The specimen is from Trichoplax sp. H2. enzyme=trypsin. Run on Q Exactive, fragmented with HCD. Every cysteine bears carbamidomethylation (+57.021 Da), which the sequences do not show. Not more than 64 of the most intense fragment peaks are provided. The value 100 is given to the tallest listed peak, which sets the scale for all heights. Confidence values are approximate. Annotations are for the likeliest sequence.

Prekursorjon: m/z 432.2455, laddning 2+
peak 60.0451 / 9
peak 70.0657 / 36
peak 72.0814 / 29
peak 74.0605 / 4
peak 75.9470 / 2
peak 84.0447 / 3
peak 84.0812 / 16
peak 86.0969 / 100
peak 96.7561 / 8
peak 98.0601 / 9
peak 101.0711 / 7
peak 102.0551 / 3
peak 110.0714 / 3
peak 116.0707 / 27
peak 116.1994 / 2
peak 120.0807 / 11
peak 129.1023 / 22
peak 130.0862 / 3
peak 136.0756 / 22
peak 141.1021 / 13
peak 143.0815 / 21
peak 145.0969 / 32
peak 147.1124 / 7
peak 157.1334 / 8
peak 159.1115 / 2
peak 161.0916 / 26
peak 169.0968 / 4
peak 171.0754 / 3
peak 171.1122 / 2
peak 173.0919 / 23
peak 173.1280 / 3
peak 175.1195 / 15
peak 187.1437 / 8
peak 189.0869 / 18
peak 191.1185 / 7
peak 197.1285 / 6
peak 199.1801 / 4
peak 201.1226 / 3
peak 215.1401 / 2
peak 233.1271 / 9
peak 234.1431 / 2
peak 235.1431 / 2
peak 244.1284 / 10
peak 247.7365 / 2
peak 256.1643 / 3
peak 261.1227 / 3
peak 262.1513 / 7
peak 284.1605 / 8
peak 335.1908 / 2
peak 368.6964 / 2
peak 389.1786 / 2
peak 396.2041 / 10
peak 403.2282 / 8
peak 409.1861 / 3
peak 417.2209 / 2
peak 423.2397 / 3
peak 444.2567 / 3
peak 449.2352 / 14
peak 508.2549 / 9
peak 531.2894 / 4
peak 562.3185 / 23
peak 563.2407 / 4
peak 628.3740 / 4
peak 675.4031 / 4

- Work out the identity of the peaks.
  y1 +K at 147.11; y2 +S at 234.14; y3 +T at 335.19; y4 +N at 449.24; y5 +I at 562.32; y6 +I at 675.40; b2 +ST at 189.09; y1-H2O at 129.10; y1-NH3 at 130.09; b2-H2O at 171.08; b3-H2O at 284.16; a1 at 60.05; a2 at 161.09; prec-H2O^2 at 423.24; imm. T at 74.06; imm. K-NH3 at 84.08; imm. L/I at 86.10

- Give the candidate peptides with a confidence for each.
  STIINTSK (99%)

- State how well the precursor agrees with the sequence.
  m/z calculated: 432.2453. Resulting error: +0.5 ppm.

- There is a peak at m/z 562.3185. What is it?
  m/z 562.3185 is labelled y5, which refers to the last 5 residues (INTSK), charge 1+.

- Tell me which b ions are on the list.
  b2.